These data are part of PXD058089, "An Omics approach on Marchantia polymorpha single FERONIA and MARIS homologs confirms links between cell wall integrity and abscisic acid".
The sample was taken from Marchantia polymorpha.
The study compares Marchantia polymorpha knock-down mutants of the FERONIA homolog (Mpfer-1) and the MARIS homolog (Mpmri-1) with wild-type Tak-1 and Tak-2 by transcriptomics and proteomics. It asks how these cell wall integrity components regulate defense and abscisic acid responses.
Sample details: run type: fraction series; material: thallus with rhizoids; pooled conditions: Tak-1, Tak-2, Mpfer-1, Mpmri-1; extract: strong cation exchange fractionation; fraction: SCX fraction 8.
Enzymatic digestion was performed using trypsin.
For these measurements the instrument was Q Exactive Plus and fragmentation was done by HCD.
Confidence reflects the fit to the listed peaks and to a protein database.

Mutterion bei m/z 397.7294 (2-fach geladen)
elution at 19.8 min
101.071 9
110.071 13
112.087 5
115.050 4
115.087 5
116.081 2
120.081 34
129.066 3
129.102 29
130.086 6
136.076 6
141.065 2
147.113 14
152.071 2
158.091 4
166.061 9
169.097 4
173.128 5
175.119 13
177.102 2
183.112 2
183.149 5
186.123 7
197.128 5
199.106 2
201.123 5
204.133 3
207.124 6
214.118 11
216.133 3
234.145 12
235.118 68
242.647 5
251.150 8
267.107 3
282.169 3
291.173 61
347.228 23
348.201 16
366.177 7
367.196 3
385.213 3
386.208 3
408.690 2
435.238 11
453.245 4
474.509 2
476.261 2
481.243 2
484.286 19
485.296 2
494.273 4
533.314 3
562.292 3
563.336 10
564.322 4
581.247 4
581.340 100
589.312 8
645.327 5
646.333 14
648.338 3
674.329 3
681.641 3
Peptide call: GGVPHLSK
Estimated probability: 99%
Mods: none
Theoretical neutral mass: 793.4446 Da
Precursor error: -0.5 ppm
Share of listed intensity explained: 68%
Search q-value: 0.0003
From protein: D-3-phosphoglycerate dehydrogenase (AXG93_1333s1150, A0A176WQX5)
Position in protein: 537-544
Species: Marchantia polymorpha
Neutral mass: 793.444 Da
Marked peaks: 110.07 = H immonium, 115.05 = b2, 129.10 = y1-H2O, 130.09 = y1-NH3, 147.11 = y1, 173.13 = int. LS-CO, 183.11 = int. LS-H2O, 186.12 = a3, 197.13 = int. VP, 201.12 = int. LS, 207.12 = int. PH-CO, 214.12 = b3, 216.13 = y2-H2O, 234.15 = y2, 235.12 = int. PH, 242.65 = y4^2, 251.15 = int. HL, 282.17 = y5-H2O^2, 291.17 = y5^2, 347.23 = y3, 348.20 = int. PHL, 435.24 = int. PHLS, 484.29 = y4, 581.34 = y5